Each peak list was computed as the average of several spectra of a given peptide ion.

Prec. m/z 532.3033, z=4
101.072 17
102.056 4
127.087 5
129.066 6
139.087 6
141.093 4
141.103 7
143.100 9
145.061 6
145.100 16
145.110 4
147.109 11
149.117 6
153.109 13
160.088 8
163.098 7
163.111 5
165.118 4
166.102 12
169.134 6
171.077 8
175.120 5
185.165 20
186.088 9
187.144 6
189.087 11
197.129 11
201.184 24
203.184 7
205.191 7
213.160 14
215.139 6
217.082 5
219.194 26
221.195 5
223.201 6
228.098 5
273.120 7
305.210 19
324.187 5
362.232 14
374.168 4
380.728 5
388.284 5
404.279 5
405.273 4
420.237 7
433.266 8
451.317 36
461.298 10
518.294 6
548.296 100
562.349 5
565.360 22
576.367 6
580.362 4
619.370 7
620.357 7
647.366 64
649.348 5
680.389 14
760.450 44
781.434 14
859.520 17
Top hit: (itraq8)-GADVLVLTSGQTDNK(itraq8)
Probability correct: 99%
Modifications: an iTRAQ 8-plex tag on the N-terminus and an iTRAQ 8-plex tag on K15; Calculated monoisotopic mass: 2125.1840 Da; Share of listed intensity explained: 63%; Source protein: Uncharacterized protein YahO (yahO, P75694); Protein's organism: Escherichia coli; Stretches of unproven order: L7-Q11
What each peak is:
101.072 17 Q immonium
102.056 4 unassigned
127.087 5 unassigned
129.066 6 unassigned
139.087 6 unassigned
141.093 4 unassigned
141.103 7 unassigned
143.100 9 unassigned
145.061 6 int SG
145.100 16 unassigned
145.110 4 unassigned
147.109 11 unassigned
149.117 6 unassigned
153.109 13 unassigned
160.088 8 unassigned
163.098 7 unassigned
163.111 5 unassigned
165.118 4 unassigned
166.102 12 unassigned
169.134 6 unassigned
171.077 8 int TS-H2O
175.120 5 unassigned
185.165 20 int VL-CO
186.088 9 int GQ
187.144 6 int LT-CO
189.087 11 int TS
197.129 11 int LT-H2O
201.184 24 unassigned
203.184 7 unassigned
205.191 7 unassigned
213.160 14 int VL
215.139 6 int LT
217.082 5 int TD
219.194 26 unassigned
221.195 5 unassigned
223.201 6 unassigned
228.098 5 unassigned
273.120 7 int SGQ
305.210 19 whole tag
324.187 5 unassigned
362.232 14 b1
374.168 4 int TSGQ
380.728 5 unassigned
388.284 5 unassigned
404.279 5 unassigned
405.273 4 a2
420.237 7 unassigned
433.266 8 b2
451.317 36 y1
461.298 10 unassigned
518.294 6 unassigned
548.296 100 b3
562.349 5 unassigned
565.360 22 y2
576.367 6 unassigned
580.362 4 unassigned
619.370 7 a4
620.357 7 unassigned
647.366 64 b4
649.348 5 unassigned
680.389 14 y3
760.450 44 b5
781.434 14 y4
859.520 17 b6

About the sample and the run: Species: Escherichia coli. Fragmented using HCD.